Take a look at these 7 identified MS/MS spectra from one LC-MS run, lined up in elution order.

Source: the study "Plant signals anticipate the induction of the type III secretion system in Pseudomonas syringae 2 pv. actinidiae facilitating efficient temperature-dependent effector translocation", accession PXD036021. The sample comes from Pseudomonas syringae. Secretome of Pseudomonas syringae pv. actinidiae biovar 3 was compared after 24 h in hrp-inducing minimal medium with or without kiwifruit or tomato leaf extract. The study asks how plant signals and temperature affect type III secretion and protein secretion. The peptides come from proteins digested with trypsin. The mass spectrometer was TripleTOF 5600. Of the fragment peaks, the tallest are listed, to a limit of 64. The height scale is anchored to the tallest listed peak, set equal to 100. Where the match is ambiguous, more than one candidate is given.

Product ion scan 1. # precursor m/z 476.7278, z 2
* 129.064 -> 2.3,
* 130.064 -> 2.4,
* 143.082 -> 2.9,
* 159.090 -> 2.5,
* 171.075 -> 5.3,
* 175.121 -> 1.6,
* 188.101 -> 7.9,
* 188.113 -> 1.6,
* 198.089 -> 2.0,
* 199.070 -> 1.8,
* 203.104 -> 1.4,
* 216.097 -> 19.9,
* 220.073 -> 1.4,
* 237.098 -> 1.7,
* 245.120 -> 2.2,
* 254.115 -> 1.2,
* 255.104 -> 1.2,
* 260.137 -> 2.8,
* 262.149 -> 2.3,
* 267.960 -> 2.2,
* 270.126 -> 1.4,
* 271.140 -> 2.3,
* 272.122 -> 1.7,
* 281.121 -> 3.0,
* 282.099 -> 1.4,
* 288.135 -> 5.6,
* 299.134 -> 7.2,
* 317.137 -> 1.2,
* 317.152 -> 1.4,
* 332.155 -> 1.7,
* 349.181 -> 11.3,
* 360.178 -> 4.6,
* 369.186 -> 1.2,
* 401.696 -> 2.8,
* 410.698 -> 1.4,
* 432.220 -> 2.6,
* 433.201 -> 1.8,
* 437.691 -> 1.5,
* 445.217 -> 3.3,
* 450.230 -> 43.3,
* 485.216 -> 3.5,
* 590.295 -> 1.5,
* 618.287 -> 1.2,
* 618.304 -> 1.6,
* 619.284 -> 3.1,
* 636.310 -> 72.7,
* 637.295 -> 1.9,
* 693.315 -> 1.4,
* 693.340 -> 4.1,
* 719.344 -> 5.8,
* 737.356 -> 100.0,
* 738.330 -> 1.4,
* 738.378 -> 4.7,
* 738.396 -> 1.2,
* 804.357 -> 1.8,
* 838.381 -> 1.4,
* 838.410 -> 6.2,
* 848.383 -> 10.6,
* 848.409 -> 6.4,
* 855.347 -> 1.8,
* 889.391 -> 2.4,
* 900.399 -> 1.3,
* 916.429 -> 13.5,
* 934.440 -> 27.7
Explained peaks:
ion	m/z
y1	175.121
y2	262.149
y3	349.181
y4	450.230
y5	636.310
y6	737.356
y6++	369.186
y7	838.410
b2	216.097
y2-NH3	245.120
y3-NH3	332.155
y4-H2O	432.220
y4-NH3	433.201
y5-H2O	618.304
y5-NH3	619.284
y6-H2O	719.344
y6-H2O++	360.178
y7-H2O++	410.698
b2-H2O	198.089
b2-NH3	199.070
b3-H2O	299.134
b4-H2O	485.216
a2	188.101
int TT	203.104
int TW-CO	260.137
int TW	288.135
imm(W)	159.090
Match: NTTWTSSR - 99%
Precursor mass error: +0.0 ppm | Intensity explained: 72% | Precursor neutral mass: 951.441 Da

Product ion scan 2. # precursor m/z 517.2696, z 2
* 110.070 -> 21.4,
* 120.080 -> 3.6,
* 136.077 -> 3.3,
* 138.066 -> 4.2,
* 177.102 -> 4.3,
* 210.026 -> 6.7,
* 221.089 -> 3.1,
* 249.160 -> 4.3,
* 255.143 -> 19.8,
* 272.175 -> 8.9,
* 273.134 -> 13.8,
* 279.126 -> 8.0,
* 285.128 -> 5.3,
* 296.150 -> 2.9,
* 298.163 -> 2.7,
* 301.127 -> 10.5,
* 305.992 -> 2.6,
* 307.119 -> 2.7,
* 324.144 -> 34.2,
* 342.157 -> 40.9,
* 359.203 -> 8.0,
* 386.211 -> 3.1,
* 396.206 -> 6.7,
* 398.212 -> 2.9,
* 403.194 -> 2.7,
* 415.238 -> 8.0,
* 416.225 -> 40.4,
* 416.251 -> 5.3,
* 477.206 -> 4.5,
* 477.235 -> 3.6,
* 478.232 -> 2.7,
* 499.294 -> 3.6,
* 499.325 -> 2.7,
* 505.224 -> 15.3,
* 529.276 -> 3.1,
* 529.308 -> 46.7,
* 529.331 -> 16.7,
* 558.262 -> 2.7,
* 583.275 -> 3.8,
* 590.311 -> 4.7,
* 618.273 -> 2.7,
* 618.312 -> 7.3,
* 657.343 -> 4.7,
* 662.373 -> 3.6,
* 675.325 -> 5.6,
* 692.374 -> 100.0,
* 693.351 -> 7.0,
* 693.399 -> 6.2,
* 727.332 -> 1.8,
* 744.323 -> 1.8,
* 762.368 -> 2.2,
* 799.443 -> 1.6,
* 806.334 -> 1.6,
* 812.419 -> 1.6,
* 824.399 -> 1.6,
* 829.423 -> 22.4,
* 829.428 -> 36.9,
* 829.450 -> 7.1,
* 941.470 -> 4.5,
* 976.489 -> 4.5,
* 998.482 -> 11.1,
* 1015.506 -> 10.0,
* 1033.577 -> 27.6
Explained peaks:
ion	m/z
y2	272.175
y3	359.203
y4	416.225
y5	529.308
y6	692.374
y7	829.428
y8	976.489
b3	342.157
b4	505.224
b5	618.312
b6	675.325
b7	762.368
y2-NH3	255.143
y4-H2O	398.212
y7-NH3	812.419
b3-H2O	324.144
a2	177.102
a5	590.311
imm(H)	110.070
imm(F)	120.080
imm(Y)	136.077
Match: GFHYLGSPR - 99%
Precursor mass error: +10.2 ppm | Intensity explained: 62% | Precursor neutral mass: 1032.525 Da

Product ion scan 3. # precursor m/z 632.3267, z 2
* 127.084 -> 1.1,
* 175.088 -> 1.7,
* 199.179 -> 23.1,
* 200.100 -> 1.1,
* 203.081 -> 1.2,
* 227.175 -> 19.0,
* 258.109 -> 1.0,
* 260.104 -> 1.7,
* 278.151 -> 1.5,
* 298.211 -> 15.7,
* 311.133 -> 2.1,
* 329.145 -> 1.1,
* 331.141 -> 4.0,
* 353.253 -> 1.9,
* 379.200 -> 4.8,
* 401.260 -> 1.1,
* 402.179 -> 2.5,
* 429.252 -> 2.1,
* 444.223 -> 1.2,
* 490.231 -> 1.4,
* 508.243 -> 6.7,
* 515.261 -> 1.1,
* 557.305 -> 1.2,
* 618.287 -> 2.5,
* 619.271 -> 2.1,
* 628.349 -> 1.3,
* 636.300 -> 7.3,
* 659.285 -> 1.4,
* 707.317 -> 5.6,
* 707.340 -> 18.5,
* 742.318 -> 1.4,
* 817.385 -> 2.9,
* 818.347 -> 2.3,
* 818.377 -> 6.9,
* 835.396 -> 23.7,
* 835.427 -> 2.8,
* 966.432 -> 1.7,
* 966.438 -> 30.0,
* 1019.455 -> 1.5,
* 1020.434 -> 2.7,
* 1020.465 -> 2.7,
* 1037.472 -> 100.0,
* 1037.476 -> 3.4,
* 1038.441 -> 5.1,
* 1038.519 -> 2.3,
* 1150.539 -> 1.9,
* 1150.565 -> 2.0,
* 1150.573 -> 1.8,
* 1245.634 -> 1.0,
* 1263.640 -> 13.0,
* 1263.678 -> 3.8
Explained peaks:
ion	m/z
y2	278.151
y3	379.200
y4	508.243
y5	636.300
y6	707.340
y7	835.396
y8	966.438
y9	1037.476
y10	1150.565
b2	227.175
b3	298.211
b4	429.252
b5	557.305
b6	628.349
y4-H2O	490.231
y5-H2O	618.287
y5-NH3	619.271
y7-H2O	817.385
y7-NH3	818.377
y9-H2O	1019.455
a2	199.179
a4	401.260
precursor	1263.640
int QE	258.109
int MQ	260.104
int AQE-H2O	311.133
int AQE	329.145
int AMQ	331.141
int AMQA	402.179
Match: LIAMQAQETMK - 99%
Precursor mass error: +2.0 ppm | Intensity explained: 58% | Precursor neutral mass: 1262.639 Da

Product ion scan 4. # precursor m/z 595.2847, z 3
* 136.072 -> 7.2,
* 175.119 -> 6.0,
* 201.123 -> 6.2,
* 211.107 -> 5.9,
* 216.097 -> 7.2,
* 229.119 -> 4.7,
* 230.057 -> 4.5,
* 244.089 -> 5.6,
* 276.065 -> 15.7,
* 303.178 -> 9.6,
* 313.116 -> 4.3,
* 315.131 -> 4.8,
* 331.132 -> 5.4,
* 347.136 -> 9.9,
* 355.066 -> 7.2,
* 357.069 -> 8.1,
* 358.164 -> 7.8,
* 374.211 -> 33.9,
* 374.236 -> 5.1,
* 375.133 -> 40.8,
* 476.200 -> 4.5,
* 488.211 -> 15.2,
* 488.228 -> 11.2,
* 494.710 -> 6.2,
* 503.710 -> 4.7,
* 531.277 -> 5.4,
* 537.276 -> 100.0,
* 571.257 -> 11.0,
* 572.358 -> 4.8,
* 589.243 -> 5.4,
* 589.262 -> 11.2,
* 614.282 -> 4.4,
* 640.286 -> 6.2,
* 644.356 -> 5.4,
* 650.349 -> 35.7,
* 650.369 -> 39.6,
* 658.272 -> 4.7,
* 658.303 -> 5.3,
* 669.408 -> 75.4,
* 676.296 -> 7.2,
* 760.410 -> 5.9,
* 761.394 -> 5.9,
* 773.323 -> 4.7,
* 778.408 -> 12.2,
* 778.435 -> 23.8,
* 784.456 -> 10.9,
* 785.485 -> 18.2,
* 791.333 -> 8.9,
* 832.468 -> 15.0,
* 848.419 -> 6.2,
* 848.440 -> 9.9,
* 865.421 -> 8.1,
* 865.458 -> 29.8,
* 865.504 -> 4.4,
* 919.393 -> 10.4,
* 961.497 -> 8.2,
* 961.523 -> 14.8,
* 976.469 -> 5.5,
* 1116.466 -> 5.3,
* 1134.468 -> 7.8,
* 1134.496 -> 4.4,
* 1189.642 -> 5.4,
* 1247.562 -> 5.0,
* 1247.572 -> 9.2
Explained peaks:
ion	m/z
y1	175.119
y2	303.178
y3	374.211
y4	537.276
y5	650.369
y6	778.408
y7	865.458
b2	276.065
b3	375.133
b4	488.211
b5	589.262
b6	676.296
b7	791.333
b8	919.393
b10	1134.468
b11	1247.562
y6-NH3	761.394
y7-NH3	848.419
y8-NH3	976.469
b5-H2O	571.257
b7-H2O	773.323
b10-H2O	1116.466
a3	347.136
int QS	216.097
Match: C(cam)DVLTSDQSQLYAQR - 99%
Precursor mass error: +6.5 ppm | Intensity explained: 51% | Precursor neutral mass: 1782.832 Da

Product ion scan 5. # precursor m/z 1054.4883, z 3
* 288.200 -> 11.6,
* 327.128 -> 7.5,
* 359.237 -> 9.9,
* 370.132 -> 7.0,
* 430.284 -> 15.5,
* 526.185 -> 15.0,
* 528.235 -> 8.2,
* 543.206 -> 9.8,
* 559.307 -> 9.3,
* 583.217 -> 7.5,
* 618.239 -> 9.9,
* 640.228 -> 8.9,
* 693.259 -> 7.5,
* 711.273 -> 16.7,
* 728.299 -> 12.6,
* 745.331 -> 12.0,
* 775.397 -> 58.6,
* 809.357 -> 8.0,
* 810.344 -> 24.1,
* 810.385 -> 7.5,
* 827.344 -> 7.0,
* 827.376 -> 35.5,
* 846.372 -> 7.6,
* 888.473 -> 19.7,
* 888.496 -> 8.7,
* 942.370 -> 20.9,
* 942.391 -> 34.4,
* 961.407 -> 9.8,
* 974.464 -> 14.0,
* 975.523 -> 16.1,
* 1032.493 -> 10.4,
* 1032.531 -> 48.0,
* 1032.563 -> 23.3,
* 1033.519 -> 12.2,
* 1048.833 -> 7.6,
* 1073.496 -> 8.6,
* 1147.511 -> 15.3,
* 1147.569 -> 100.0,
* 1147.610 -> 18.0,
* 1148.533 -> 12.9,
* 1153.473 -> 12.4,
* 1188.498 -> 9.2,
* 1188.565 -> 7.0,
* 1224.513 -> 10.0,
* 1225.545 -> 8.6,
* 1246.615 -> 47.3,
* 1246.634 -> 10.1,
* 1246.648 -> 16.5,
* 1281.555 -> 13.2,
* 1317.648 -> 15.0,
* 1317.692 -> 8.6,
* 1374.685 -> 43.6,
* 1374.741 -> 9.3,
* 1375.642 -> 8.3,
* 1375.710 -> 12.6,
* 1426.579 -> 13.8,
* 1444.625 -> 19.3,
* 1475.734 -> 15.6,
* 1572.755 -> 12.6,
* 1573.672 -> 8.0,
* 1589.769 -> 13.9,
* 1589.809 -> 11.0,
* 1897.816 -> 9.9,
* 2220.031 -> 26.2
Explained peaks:
ion	m/z
y2	288.200
y3	359.237
y4	430.284
y7	775.397
y8	888.473
y9	975.523
y10	1032.531
y11	1147.569
y12	1246.634
y13	1317.648
y14	1374.685
y15	1475.734
y16	1589.769
y23	2220.031
b7	543.206
b10	728.299
b11	827.376
b12	942.391
b14	1153.473
b15	1224.513
b16	1281.555
b17	1444.625
y16-NH3	1572.755
b7-NH3	526.185
b8-NH3	583.217
b9-NH3	640.228
b10-NH3	711.273
b11-H2O	809.357
b11-NH3	810.344
b17-H2O	1426.579
b23-H2O	1897.816
int DPN	327.128
Match: GGDNAGAGGAVDPNAGYGANTGAVDGSLSEEAALR - 99%
Precursor mass error: +4.3 ppm | Intensity explained: 64% | Precursor neutral mass: 3160.443 Da

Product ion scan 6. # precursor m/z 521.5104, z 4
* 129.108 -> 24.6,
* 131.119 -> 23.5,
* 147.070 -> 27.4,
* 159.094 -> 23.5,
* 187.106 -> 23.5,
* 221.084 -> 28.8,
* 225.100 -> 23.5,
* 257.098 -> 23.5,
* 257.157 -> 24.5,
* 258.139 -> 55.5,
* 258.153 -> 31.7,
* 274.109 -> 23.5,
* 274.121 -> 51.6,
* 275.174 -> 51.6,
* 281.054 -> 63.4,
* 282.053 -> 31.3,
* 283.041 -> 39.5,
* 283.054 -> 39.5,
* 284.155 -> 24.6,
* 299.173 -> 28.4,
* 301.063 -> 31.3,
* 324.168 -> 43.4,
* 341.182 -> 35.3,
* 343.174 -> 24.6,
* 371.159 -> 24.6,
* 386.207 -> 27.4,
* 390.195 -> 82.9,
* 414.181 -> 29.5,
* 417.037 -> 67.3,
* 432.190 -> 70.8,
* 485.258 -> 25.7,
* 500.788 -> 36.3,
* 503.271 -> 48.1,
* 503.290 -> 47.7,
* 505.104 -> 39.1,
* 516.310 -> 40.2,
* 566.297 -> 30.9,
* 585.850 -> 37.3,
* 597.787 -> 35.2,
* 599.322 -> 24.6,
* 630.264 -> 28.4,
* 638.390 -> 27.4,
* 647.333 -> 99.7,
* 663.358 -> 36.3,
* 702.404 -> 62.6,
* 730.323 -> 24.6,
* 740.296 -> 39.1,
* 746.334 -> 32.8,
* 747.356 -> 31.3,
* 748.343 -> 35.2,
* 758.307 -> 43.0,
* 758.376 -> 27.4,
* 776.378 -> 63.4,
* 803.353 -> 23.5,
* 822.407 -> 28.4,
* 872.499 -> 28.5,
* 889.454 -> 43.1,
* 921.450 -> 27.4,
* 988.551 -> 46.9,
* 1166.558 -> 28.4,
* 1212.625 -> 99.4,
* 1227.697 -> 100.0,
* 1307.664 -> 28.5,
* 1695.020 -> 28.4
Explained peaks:
ion	m/z
y2	275.174
y3	390.195
y4	503.290
y6	647.333
y6++	324.168
y7	776.378
y8	889.454
y11	1212.625
y12++	663.358
b2	274.121
b4	432.190
b7	758.307
b11++	597.787
b12	1307.664
b14++	747.356
y7-H2O	758.376
b4-H2O	414.181
b7-H2O	740.296
a7	730.323
Match: LC(cam)TGPDNLSHVIEGSIDQK - 99%
Precursor mass error: +3.5 ppm | Intensity explained: 38% | Precursor neutral mass: 2082.012 Da

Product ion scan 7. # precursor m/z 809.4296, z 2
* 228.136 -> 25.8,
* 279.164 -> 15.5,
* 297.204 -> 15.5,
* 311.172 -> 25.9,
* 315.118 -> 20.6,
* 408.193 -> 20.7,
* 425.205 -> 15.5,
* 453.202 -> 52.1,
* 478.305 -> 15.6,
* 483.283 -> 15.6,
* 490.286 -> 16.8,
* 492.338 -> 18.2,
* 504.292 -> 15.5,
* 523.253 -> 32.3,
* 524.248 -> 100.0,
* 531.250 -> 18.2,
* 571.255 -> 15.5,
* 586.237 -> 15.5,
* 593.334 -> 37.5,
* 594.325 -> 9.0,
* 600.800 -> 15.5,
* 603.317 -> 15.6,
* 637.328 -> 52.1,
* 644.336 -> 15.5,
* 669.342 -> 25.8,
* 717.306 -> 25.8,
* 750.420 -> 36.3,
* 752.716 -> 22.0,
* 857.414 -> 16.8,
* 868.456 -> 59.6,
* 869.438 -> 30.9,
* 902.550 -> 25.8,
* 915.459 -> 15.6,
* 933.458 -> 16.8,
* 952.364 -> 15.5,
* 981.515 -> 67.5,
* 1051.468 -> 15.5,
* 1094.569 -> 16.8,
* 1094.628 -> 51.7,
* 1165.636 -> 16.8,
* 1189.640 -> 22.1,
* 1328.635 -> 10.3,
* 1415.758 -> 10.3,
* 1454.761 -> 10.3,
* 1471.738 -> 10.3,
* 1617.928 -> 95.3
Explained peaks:
ion	m/z
y6	669.342
y8	868.456
y9	981.515
y10	1094.628
y11	1165.636
b4	453.202
b5	524.248
b6	637.328
b7	750.420
b14	1471.738
a3	311.172
Match: (pyro)-QVQNALLAQWHAAGK - 90%
Precursor mass error: +1.4 ppm | Intensity explained: 41% | Precursor neutral mass: 1616.845 Da